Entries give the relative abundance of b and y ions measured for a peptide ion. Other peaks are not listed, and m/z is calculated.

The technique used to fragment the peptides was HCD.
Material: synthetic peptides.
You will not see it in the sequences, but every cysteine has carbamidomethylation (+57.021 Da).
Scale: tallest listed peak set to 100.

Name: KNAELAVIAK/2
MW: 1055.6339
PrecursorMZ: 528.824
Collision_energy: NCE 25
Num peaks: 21
147.113 50 y1
218.150 80 y2
243.145 18 b2
314.182 7 b3
331.234 32 y3
363.711 7 b7(2+)
420.253 11 b8(2+)
430.302 9 y4
443.225 7 b4
455.771 5 b9(2+)
464.777 5 y9(2+)
501.340 14 y5
556.309 7 b5
614.424 16 y6
627.346 9 b6
726.414 30 b7
743.466 14 y7
814.503 39 y8
839.499 25 b8
910.536 18 b9
928.546 100 y9

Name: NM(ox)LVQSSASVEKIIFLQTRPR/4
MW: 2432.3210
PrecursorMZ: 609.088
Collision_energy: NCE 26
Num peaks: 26
175.119 3 y1
262.086 71 b2
375.170 23 b3
474.238 14 b4
500.640 3 y12(3+)
515.811 4 y8(2+)
529.651 3 y13(3+)
553.330 3 y14(3+)
572.353 6 y9(2+)
582.340 10 y15(3+)
611.351 40 y16(3+)
636.401 6 y10(2+)
654.037 65 y17(3+)
687.060 89 y18(3+)
700.922 11 y11(2+)
724.755 100 y19(3+)
750.456 5 y12(2+)
758.906 2 b14(2+)
773.767 3 y20(3+)
793.972 13 y13(2+)
829.491 10 y14(2+)
873.007 12 y15(2+)
888.982 2 b16(2+)
916.523 55 y16(2+)
917.532 11 y7
980.552 28 y17(2+)

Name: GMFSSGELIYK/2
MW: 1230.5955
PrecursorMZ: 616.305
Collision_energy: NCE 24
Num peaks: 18
147.113 6 y1
189.069 29 b2
310.176 22 y2
336.138 20 b3
423.170 10 b4
423.260 6 y3
510.202 2 b5
522.274 52 y9(2+)
536.344 6 y4
587.794 3 y10(2+)
665.387 4 y5
696.266 1 b7
722.408 34 y6
809.440 60 y7
896.472 100 y8
922.434 5 b9
1043.541 68 y9
1085.497 2 b10

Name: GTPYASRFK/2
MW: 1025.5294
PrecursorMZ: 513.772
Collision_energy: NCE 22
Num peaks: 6
159.076 3 b2
434.737 100 y7(2+)
537.314 3 y4
608.352 4 y5
771.415 3 y6
868.468 7 y7

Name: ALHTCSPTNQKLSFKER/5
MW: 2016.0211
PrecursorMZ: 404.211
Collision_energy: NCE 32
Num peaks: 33
175.119 41 y1
185.128 3 b2
216.632 2 y3(2+)
290.166 6 y4(2+)
292.136 2 b5(2+)
304.162 33 y2
322.187 21 b3
333.682 14 y5(2+)
390.224 11 y6(2+)
417.567 3 y10(3+)
423.235 10 b4
432.257 38 y3
449.917 29 y11(3+)
454.272 19 y7(2+)
518.301 9 y8(2+)
529.265 1 b14(3+)
532.272 1 y13(3+)
575.322 33 y9(2+)
579.325 34 y4
583.266 8 b5
611.641 1 y15(3+)
625.846 42 y10(2+)
649.335 8 y16(3+)
666.357 100 y5
670.298 4 b6
674.373 18 y11(2+)
676.343 1 b12(2+)
717.889 8 y12(2+)
779.441 69 y6
797.904 1 y13(2+)
907.536 24 y7
1035.595 8 y8
1149.637 2 y9

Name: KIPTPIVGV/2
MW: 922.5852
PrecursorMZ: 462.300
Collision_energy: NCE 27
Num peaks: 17
118.086 25 y1
175.108 100 y2
242.186 14 b2
269.173 11 b5(2+)
274.176 35 y3
325.715 5 b6(2+)
339.239 3 b3
375.250 7 b7(2+)
403.760 9 b8(2+)
440.287 14 b4
484.313 25 y5
537.340 10 b5
585.361 5 y6
650.424 87 b6
682.413 21 y7
749.492 66 b7
806.513 25 b8

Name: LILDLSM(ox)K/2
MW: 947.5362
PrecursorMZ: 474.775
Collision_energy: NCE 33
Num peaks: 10
147.113 3 y1
227.175 48 b2
294.148 15 y2
361.691 1 y6(2+)
381.180 23 y3
455.286 2 b4
494.264 33 y4
609.291 32 y5
722.375 100 y6
835.459 11 y7